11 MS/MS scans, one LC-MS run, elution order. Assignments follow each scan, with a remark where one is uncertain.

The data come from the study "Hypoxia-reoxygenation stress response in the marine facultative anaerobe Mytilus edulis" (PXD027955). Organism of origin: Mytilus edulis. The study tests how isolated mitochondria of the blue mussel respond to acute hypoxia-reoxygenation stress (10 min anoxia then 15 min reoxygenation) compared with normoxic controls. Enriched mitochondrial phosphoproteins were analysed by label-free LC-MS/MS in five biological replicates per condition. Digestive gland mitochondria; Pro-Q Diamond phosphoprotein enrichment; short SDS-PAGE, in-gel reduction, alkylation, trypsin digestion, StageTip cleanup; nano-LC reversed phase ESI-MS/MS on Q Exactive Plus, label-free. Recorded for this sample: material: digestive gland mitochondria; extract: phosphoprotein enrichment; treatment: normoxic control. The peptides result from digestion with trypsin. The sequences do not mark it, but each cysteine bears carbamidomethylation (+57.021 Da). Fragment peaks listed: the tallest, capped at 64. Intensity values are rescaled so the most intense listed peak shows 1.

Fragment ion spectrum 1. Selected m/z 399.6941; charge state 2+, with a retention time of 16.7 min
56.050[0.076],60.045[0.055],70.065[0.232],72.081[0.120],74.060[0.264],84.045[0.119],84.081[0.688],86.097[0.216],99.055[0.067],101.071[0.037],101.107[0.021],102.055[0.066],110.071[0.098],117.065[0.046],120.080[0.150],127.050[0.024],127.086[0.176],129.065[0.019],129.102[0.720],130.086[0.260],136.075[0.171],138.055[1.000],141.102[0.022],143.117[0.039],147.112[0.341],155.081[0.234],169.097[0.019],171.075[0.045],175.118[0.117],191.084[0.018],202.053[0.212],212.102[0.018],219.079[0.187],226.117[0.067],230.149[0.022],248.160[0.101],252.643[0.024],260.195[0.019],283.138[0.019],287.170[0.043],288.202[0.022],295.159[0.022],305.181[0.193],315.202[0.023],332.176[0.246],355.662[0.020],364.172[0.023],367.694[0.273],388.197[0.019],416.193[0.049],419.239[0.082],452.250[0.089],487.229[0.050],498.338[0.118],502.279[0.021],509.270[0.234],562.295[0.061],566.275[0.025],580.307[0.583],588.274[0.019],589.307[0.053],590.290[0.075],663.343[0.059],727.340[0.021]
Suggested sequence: M[Oxidation]AQFASK
Confidence in the match: 70%
Fragment annotation: 60.05: immonium S | 84.05: immonium Q-NH3 | 84.08: immonium K-NH3 | 101.07: immonium Q | 101.11: immonium K | 120.08: immonium F | 129.10: y1-H2O | 130.09: y1-NH3 | 147.11: y1 | 155.08: b2-CH4SO | 191.08: a2 | 219.08: b2 | 283.14: b3-CH4SO | 287.17: y3-H2O | 305.18: y3 | 367.69: prec-CH4SO 2+ | 452.25: y4 | 562.30: y5-H2O | 580.31: y5 | 588.27: b6-CH4SO

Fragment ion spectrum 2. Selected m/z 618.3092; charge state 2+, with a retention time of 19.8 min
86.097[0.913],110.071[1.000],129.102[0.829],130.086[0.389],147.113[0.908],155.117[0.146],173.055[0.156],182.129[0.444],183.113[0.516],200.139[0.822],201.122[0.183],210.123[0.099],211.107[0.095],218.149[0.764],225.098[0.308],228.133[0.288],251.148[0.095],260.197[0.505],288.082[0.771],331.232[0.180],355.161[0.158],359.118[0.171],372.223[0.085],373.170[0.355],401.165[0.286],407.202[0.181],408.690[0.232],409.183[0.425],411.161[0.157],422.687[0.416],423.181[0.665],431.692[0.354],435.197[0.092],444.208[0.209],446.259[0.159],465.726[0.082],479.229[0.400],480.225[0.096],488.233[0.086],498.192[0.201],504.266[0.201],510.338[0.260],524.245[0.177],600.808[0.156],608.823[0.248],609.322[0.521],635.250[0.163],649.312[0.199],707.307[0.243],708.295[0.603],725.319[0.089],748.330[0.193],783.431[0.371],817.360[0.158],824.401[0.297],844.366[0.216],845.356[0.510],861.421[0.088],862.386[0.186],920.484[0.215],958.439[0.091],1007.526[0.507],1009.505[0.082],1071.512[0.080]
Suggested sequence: not identified
Several fragments fit a peptide of similar m/z: QVSHSADHLLK (2+), giving 147.11: y1 | 228.13: b2 | 260.20: y2 | 510.34: y4 | 725.32: b7 | 783.43: y7 | 862.39: b8 | 1007.53: y9

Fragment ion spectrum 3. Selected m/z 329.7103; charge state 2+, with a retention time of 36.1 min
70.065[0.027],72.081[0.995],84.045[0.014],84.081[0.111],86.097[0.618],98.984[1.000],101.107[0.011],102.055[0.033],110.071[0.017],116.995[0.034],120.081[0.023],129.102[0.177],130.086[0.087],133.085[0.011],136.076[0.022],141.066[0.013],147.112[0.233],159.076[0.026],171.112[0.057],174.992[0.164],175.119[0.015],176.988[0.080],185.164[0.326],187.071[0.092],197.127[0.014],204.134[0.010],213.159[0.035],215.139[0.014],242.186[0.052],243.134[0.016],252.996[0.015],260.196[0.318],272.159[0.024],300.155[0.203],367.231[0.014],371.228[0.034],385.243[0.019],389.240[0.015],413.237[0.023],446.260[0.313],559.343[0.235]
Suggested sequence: not identified

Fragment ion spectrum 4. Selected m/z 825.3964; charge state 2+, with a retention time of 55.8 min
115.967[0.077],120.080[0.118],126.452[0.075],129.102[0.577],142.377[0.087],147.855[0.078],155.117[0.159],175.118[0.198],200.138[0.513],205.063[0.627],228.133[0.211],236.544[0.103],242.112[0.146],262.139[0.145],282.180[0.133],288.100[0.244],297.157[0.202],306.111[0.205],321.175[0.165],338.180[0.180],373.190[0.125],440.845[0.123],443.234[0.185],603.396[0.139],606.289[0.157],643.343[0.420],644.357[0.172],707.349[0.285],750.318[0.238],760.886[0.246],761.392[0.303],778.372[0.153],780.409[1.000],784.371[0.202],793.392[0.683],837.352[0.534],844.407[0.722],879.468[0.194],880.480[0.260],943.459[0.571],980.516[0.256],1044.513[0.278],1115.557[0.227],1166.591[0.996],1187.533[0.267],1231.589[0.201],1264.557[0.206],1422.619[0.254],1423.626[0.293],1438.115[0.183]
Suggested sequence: no confident match

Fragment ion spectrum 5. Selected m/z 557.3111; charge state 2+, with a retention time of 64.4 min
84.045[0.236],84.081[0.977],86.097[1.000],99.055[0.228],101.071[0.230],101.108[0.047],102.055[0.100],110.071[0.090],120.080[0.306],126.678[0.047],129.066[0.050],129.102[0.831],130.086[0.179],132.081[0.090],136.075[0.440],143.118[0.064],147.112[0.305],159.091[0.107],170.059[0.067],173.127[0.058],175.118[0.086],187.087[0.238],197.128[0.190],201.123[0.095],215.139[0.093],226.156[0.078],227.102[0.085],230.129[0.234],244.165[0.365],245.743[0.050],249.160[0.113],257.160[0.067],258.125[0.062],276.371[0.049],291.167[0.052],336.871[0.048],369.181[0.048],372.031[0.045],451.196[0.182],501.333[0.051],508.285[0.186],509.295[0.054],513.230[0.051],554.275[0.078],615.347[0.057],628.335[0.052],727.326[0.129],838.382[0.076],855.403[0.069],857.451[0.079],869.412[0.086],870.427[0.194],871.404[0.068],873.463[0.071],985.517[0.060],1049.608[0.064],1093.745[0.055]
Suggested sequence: no confident match

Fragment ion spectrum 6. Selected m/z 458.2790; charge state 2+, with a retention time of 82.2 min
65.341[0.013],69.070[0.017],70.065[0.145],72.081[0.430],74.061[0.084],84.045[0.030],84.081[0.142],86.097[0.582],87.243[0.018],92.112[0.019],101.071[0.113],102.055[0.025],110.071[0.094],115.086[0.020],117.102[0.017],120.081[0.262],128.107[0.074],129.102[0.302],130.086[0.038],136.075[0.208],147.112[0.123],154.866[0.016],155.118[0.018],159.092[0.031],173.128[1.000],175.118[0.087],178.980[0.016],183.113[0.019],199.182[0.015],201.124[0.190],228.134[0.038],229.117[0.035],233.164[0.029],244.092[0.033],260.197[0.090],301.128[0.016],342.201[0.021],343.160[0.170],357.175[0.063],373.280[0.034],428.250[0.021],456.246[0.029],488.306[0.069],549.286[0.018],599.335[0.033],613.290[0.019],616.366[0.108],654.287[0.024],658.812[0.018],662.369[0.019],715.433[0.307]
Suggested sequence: ISNIDILK
Confidence in the match: 80%
Fragment annotation: 84.08: immonium K-NH3 | 86.10: immonium L/I | 129.10: y1-H2O | 130.09: y1-NH3 | 147.11: y1 | 173.13: a2 | 183.11: b2-H2O | 201.12: b2 | 228.13: internal-NI | 229.12: internal-ID | 260.20: y2 | 342.20: internal-IDI | 343.16: internal-NID | 373.28: y3 | 428.25: b4 | 456.25: internal-NIDI | 488.31: y4 | 715.43: y6

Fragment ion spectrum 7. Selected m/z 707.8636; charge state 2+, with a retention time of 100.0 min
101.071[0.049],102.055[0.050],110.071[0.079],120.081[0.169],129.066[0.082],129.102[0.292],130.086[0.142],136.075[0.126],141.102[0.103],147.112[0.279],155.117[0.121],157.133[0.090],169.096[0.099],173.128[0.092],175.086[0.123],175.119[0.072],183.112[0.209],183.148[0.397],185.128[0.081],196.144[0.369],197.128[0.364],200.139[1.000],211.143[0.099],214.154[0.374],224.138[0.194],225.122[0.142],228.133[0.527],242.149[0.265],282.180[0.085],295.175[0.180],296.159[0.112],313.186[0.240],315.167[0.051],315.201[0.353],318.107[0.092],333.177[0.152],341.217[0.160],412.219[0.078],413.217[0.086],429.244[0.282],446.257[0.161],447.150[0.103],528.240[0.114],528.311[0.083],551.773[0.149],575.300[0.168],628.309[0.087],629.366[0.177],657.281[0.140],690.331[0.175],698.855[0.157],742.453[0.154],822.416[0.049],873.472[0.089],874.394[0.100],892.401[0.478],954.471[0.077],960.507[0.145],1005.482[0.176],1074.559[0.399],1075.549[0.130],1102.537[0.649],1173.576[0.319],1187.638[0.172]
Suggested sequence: unidentified
Several fragments fit a peptide of similar m/z: NLINSMLTVNPAK (2+), giving 147.11: y1 | 228.13: b2 | 315.20: y3 | 341.22: b3 | 429.24: y4 | 528.31: y5 | 629.37: y6 | 1074.56: y10 | 1187.64: y11

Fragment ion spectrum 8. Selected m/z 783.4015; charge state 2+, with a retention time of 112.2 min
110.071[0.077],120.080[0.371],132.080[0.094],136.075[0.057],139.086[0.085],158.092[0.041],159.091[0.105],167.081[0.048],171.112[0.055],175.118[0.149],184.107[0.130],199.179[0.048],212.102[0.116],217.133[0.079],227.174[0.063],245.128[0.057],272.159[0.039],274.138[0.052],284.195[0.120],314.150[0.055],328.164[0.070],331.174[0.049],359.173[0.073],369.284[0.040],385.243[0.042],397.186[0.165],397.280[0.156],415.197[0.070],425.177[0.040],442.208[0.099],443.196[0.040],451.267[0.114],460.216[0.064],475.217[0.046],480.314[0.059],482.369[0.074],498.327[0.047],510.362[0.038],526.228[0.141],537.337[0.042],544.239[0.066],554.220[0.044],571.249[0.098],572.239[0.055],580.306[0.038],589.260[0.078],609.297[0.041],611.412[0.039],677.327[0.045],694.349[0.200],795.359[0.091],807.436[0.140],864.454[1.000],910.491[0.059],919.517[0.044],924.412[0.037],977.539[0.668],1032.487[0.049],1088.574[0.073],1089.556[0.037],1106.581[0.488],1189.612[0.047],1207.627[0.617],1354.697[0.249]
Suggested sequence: no reliable match

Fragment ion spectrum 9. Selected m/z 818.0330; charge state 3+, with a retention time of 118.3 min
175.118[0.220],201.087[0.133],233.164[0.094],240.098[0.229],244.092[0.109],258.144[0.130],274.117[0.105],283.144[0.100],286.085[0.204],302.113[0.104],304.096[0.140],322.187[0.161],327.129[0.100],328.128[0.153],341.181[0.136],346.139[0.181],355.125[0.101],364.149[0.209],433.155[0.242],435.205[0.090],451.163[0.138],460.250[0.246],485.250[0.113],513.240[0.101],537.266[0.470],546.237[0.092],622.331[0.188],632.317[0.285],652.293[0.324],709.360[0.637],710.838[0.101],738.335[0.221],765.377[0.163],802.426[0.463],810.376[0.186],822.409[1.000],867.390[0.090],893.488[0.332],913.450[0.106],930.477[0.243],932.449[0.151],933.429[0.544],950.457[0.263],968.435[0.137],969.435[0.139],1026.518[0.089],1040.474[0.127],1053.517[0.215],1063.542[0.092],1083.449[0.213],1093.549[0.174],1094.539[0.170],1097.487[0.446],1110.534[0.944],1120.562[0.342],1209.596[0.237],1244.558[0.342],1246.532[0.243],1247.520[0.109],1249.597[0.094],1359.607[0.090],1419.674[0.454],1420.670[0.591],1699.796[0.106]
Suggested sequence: unassigned

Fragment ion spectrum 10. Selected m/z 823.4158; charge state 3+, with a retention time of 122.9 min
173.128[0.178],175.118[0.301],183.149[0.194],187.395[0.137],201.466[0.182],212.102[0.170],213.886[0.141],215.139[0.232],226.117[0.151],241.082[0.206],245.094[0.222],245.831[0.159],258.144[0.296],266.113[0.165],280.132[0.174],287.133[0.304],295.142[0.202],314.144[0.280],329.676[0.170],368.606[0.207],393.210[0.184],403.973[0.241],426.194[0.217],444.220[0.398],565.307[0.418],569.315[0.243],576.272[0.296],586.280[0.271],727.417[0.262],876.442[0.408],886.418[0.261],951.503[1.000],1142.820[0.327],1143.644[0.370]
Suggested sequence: no reliable match

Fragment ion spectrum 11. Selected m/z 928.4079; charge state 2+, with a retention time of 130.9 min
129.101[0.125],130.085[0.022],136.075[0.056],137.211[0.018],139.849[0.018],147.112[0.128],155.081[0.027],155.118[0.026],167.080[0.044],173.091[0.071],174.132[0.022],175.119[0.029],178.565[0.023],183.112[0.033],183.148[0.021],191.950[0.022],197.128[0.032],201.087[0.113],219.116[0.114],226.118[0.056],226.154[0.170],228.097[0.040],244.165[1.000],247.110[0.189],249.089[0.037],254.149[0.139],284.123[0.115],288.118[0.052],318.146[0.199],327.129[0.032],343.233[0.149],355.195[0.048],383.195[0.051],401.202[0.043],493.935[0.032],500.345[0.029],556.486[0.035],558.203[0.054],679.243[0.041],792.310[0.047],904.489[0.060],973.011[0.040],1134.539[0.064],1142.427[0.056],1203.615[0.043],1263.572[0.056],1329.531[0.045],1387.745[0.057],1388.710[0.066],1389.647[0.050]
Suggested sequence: no reliable match